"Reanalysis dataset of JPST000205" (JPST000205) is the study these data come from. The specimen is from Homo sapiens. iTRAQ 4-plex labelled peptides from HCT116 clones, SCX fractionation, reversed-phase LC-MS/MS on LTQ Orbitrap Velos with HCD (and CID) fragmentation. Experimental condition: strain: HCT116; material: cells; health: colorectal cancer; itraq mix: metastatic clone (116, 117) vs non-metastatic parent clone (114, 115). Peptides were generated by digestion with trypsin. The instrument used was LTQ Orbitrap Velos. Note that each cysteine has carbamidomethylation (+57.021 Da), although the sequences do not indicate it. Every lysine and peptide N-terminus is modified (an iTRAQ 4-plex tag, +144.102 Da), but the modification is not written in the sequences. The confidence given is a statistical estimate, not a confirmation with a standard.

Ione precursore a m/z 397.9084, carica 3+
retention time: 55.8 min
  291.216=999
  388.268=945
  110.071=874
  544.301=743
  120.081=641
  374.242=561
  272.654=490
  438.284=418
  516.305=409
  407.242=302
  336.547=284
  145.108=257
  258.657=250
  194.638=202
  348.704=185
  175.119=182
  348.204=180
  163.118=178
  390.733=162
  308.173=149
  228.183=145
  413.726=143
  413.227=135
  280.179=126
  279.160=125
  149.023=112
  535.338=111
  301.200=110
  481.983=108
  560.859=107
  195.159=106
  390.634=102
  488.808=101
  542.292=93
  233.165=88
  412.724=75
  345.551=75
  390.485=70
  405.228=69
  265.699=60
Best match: YVHLFPK
Estimated confidence: 98%
Alternative assignments: nothing close
Mods: only the fixed ones; Precursor error: -1.8 ppm; From protein: U5 small nuclear ribonucleoprotein 200 kDa helicase (SNRNP200, O75643); Organism: Homo sapiens
Peak labels:
110.071	imm. H
120.081	imm. F
194.638	y2++
272.654	b3++
280.179	a1
291.216	y1
308.173	b1
388.268	y2
407.242	b2
516.305	a3
535.338	y3
544.301	b3